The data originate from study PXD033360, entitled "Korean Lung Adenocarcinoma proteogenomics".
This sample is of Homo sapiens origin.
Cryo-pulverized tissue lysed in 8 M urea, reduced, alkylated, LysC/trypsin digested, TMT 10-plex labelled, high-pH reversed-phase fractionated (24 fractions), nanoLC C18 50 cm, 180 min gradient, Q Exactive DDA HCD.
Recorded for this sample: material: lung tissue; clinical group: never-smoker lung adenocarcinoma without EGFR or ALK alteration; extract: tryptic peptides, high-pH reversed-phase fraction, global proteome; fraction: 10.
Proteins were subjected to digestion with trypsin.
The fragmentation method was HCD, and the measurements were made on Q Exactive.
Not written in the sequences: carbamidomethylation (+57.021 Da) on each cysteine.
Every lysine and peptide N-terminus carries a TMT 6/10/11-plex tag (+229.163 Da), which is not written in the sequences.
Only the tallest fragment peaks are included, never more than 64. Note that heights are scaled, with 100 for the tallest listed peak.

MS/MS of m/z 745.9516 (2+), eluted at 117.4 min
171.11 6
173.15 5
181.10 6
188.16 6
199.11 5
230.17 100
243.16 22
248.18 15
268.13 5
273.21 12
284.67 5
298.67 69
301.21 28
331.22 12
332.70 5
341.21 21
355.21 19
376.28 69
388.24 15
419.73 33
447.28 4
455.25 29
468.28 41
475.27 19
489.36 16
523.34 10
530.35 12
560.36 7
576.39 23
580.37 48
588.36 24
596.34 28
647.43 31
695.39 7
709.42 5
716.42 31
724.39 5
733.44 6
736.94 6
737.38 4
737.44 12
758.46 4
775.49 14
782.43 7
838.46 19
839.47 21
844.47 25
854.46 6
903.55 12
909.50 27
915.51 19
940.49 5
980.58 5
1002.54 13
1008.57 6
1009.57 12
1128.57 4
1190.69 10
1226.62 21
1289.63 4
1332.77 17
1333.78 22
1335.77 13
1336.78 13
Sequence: ASSLQQASLK
Assignment confidence: 0.99
Alternative assignments: none
Formula: C59[13C]8H117N15[15N]2O20
Intensity explained: 44%
Cleavages seen: 9 of 9
Organism: Homo sapiens
Precursor neutral mass: 1489.889 Da
Cleavage: one end was not made by the enzyme
Residues whose order the peaks leave open: none
Identified fragments:
230.17	cleaved tag
273.21	a1
301.21	b1
376.28	y1
388.24	b2
447.28	a3
475.27	b3
489.36	y2
560.36	a4
576.39	y3
588.36	b4
647.43	y4
716.42	b5
736.94	p-H2O++
737.44	p-NH3++
758.46	y5-NH3
775.49	y5
844.47	b6
903.55	y6
915.51	b7
1002.54	b8
1190.69	y9